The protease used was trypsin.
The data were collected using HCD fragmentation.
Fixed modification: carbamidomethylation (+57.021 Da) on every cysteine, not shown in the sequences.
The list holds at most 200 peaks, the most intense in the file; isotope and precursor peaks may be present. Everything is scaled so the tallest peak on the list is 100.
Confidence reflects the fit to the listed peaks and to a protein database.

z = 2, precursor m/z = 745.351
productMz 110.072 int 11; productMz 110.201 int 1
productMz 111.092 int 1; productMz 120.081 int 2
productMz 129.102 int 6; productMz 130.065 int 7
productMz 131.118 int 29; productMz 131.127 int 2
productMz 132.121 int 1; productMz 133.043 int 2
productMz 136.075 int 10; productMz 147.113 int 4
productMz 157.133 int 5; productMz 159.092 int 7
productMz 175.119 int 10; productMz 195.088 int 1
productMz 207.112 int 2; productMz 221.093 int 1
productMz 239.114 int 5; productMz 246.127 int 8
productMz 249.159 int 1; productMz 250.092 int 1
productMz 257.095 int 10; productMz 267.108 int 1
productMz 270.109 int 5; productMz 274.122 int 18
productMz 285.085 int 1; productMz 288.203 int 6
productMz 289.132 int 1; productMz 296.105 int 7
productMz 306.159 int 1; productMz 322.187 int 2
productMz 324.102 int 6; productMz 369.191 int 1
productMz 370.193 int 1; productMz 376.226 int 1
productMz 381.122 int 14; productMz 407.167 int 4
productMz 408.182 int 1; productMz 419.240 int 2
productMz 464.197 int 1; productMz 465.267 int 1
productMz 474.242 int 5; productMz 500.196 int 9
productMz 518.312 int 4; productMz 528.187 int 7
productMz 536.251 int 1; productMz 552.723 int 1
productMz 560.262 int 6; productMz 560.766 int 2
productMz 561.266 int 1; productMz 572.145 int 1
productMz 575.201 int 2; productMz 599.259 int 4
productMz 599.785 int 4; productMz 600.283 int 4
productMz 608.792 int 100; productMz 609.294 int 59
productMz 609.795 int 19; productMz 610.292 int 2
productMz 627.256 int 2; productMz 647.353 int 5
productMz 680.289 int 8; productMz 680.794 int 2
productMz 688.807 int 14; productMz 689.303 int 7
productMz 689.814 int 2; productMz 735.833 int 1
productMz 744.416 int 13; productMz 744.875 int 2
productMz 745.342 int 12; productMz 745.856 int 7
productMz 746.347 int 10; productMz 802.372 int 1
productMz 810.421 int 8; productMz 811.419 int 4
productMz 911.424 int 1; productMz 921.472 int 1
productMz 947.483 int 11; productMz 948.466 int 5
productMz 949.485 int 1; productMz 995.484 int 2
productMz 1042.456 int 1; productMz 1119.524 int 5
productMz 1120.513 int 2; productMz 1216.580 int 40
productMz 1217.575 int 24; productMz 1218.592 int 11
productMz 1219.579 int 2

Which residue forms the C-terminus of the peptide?
Arginine (R)

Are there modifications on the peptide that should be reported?
Negative.

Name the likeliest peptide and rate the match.
LCPGDHYEVLMR (confidence 99%)

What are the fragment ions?
y1 at 175.119, y2 at 306.159, y3 at 419.240, y4 at 518.312, y5 at 647.353, y6 at 810.421, y7 at 947.483, y7++ at 474.242, y9 at 1119.524, y9++ at 560.262, y10 at 1216.580, y10++ at 608.792, y11++ at 688.807, b2 at 274.122, b6 at 680.289, y2-NH3 at 289.132, y10-H2O++ at 599.785, y10-NH3++ at 600.283, a2 at 246.127, int. PGD at 270.109, int. PGDH at 407.167, imm H at 110.072, imm C(cam) at 133.043, imm Y at 136.075, y9++ isotope at 560.766, y9++ 2nd isotope at 561.266, y10++ isotope at 609.294, y10++ 2nd isotope at 609.795, y10++ 3rd isotope at 610.292, y11++ isotope at 689.303, y6 isotope at 811.419, y10 isotope at 1217.575